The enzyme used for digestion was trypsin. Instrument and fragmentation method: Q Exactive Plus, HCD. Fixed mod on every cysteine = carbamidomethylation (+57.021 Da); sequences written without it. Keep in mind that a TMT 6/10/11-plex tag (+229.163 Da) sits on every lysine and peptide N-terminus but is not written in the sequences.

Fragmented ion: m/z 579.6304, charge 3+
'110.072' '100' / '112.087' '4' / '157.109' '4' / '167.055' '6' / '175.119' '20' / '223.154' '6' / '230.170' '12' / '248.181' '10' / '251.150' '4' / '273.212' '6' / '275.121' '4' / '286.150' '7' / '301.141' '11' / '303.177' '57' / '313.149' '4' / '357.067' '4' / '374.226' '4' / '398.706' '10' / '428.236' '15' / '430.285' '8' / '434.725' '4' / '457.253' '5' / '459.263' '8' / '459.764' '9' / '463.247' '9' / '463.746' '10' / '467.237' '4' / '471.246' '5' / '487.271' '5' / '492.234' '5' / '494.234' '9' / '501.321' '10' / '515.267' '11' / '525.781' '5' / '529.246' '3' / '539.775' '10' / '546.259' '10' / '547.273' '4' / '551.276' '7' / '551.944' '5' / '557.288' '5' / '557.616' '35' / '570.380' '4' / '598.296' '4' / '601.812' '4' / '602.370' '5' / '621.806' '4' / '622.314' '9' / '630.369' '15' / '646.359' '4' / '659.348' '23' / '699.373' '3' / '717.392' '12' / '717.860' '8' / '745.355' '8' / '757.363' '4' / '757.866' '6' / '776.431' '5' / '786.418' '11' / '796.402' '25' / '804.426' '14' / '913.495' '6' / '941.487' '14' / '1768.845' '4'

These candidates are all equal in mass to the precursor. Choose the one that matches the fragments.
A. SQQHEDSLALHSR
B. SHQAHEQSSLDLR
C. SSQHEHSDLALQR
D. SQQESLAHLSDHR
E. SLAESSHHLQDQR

SLAESSHHLQDQR, choice E. Matches among the b and y ions: 1 for A, 1 for B, 3 for C, 1 for D and 16 for E.

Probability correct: 90%
Peak assignments:
110.07	Imm-H
112.09	Imm-R-NH3
157.11	y1-H2O+
175.12	y1+
223.15	internal HL-CO
230.17	tag ion
251.15	internal HL
286.15	y2-NH3+
303.18	y2+
398.71	y6++
430.29	b2+
467.24	y7++
471.25	b7++
494.23	internal HLQD
501.32	b3+
539.78	b8++
546.26	y4+
602.37	a4+
630.37	b4+
659.35	y5+
717.39	b5+
717.86	b11++
776.43	a6+
786.42	b6-H2O+
796.40	y6+
804.43	b6+
913.50	a7+
941.49	b7+